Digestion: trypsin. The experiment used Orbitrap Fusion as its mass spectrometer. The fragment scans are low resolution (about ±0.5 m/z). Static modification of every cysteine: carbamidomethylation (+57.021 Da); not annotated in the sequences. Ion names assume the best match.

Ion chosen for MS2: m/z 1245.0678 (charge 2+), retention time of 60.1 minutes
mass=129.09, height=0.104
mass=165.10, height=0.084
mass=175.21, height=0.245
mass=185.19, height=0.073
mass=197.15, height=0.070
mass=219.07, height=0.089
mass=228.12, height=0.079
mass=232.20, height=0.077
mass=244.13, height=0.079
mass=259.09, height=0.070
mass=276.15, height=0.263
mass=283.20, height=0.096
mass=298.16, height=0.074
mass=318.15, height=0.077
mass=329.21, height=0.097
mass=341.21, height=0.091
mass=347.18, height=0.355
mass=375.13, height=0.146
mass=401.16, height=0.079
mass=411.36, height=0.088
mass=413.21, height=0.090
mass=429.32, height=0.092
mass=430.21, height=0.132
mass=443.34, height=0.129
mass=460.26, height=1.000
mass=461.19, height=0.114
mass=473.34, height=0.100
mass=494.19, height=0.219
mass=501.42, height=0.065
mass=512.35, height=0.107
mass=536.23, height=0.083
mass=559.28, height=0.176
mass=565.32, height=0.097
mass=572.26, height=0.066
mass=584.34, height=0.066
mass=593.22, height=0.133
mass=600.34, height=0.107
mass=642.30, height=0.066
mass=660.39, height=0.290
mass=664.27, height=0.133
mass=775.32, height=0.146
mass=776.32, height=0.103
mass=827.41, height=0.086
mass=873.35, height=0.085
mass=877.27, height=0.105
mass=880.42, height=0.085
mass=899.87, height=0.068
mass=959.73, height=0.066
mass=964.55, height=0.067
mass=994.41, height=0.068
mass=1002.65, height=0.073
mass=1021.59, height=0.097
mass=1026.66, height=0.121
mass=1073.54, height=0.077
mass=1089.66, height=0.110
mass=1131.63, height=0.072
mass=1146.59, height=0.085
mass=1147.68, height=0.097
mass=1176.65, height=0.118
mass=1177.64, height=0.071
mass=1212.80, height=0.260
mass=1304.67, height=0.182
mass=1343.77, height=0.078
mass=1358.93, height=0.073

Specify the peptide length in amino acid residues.
Length: 24 residues.

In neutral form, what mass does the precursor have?
Take the m/z, subtract 1.00728, multiply what remains by 2, and you get 2488.121 Da.

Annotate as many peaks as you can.
y1 +R 175.21
y4 +PTS 460.26
y5 +V 559.28
y6 +T 660.39
y7 +D 775.32
y9 +NI 1002.65
y10 +S 1089.66
y11 +S 1176.65
y13 +GA 1304.67
b2 +M(ox)Q 276.15
b3 +A 347.18
b4 +M(ox) 494.19
b5 +V 593.22
b6 +A 664.27
y2-H2O 244.13
y4-NH3 443.34
y6-H2O 642.30
b2-NH3 259.09
b3-H2O 329.21
a5 565.32
y4 isotope 461.19
y11 isotope 1177.64

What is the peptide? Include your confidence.
M(ox)QAM(ox)VASTDAFGASSNIDTVPTSR
Reliability: confident, 99%
Could also be: n/a

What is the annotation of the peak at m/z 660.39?
At m/z 660.39 the ion is y6, which denotes the last 6 residues (TVPTSR), charge 1+.